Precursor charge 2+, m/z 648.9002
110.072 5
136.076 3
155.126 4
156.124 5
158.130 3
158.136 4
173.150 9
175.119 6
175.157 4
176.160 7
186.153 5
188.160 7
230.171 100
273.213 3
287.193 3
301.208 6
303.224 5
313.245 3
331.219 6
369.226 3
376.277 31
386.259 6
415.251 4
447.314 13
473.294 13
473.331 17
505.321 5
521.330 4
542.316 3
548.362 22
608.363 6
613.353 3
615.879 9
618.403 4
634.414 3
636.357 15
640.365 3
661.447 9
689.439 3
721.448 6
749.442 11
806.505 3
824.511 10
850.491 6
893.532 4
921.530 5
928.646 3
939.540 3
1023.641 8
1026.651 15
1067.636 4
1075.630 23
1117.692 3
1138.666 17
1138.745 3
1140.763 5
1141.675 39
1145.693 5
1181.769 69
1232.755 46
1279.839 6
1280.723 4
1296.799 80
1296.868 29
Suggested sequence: DK(+229.16)YITAK(+229.16) (prob. 0.99)
Modified residues: a TMT 6/10/11-plex tag on K2 and a TMT 6/10/11-plex tag on K7 | Theoretical neutral mass: 1295.7855 Da | Precursor error: +0.3 ppm | Explained intensity: 53% | Bond coverage: 6 of 6 | Species: Homo sapiens | Observed mass: 1295.786 Da
Assigned peaks: {"y_1+": 376.277, "y_2+": 447.314, "y_3+": 548.362, "y_4+": 661.447, "y_5+": 824.511, "y_6+": 1181.769, "b_2+": 473.294, "b_3+": 636.357, "b_4+": 749.442, "b_5+": 850.491, "b_6+": 921.530, "y_5-H2O+": 806.505, "a_3+": 608.363, "a_4+": 721.448, "a_6+": 893.532, "prec+": 1296.799, "K(+229.16)YI internal": 634.414, "imm(Y)": 136.076, "cleaved tag": 230.171}

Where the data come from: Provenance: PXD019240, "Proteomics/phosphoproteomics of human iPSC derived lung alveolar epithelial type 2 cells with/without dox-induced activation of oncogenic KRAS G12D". Species sampled: Homo sapiens. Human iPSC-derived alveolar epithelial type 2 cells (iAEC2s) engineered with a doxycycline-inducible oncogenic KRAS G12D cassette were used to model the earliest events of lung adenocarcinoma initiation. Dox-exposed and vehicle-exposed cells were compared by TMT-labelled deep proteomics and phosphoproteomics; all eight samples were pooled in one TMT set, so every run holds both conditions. Experimental condition: strain: iPSC line with NKX2-1 GFP and SFTPC tdTomato reporters; material: iPSC-derived alveolar epithelial type 2 cells; genotype: doxycycline-inducible KRAS G12D in AAVS1; extract: whole proteome; tmt mix: doxycycline vs vehicle. Digestion was done with trypsin. Instrument: Q Exactive HF-X. Where isotope peaks gave a fragment's charge, it was converted to its singly charged m/z.